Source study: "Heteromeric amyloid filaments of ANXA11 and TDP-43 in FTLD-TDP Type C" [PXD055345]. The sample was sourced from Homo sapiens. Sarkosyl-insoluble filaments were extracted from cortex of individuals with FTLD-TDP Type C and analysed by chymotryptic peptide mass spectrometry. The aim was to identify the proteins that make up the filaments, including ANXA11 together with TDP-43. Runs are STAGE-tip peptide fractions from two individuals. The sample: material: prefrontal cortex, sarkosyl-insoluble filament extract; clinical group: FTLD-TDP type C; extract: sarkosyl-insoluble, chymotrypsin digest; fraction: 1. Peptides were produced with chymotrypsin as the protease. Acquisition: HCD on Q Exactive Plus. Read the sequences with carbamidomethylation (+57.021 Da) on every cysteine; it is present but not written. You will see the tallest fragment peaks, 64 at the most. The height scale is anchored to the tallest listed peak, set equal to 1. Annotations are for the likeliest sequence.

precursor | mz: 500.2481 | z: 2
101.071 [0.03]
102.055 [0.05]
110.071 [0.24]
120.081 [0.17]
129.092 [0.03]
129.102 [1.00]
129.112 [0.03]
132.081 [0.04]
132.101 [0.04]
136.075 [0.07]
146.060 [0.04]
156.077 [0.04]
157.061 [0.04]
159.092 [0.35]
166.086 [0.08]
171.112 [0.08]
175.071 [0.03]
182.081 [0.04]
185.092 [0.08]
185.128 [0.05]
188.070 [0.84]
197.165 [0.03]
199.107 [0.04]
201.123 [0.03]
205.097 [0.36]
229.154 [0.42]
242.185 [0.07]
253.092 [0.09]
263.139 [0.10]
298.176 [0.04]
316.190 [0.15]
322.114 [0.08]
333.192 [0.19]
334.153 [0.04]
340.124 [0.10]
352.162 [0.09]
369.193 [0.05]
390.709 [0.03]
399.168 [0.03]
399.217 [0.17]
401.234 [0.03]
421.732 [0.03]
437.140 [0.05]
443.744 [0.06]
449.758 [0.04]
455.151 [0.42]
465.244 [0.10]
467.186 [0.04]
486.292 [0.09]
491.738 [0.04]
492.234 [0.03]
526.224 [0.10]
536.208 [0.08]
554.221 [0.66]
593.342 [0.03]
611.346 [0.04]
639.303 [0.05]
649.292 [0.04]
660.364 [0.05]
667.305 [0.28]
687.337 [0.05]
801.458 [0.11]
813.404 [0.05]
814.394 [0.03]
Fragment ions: 205.097 (y(1) +W) | 333.192 (y(2) +K) | 660.364 (y(5) +DVI) | 399.217 (y(6)(2+) +H) | 340.124 (b(3) +SDH) | 455.151 (b(4) +D) | 554.221 (b(5) +V) | 667.305 (b(6) +I) | 334.153 (b(6)(2+)) | 390.709 (y(6)-NH3(2+)) | 322.114 (b(3)-H2O) | 437.140 (b(4)-H2O) | 536.208 (b(5)-H2O) | 649.292 (b(6)-H2O) | 175.071 (a(2)) | 526.224 (a(5)) | 491.738 (p-NH3(2+)) | 242.185 (int(IK)) | 253.092 (int(DH)) | 352.162 (int(HDV)) | 465.244 (int(HDVI)) | 467.186 (int(DHDV)) | 110.071 (imm. H) | 159.092 (imm. W)
Peptide matches:
1. SDHDVIKW [99%]
Monoisotopic mass: 998.4821 Da; Precursor mass error: -0.5 ppm; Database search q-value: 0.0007; Taxon: Homo sapiens; Order taken from the database: S1-D2